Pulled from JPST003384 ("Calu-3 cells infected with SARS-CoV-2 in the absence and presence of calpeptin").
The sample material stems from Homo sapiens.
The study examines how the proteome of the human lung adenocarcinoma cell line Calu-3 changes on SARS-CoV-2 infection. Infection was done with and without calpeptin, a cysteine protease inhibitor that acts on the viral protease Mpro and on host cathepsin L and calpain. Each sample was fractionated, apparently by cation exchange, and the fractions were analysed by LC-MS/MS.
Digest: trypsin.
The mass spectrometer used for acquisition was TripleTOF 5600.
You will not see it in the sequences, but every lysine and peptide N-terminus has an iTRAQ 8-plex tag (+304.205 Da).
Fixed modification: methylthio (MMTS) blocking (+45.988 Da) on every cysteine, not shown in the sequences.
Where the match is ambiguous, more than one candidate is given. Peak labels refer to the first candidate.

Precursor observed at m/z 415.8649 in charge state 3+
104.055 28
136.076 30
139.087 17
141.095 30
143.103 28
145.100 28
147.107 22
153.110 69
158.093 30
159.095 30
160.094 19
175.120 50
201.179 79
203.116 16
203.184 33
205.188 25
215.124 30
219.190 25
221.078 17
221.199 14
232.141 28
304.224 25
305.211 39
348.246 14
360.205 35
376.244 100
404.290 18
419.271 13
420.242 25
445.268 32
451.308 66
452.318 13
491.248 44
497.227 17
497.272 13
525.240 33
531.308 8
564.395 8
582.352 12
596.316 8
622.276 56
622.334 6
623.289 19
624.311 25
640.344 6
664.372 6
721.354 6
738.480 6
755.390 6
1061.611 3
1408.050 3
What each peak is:
175.120  y1
232.141  y2
360.205  y3
491.248  y4
622.276  y5
721.354  y6
376.244  b1
525.240  b2
624.311  b3
158.093  y1-17
596.316  a3
104.055  imm(M)
305.211  whole tag
Peptide candidates:
1) ACVMMQGR (confidence 0.99)
PTMs: only the fixed ones; Mass error: -6.1 ppm; Backbone bonds with an ion: 7 of 7; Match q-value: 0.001; Source protein: Purine nucleoside phosphorylase (PNP, P00491); Residues: 77-84; Protein's organism: Homo sapiens; Order taken from the database: none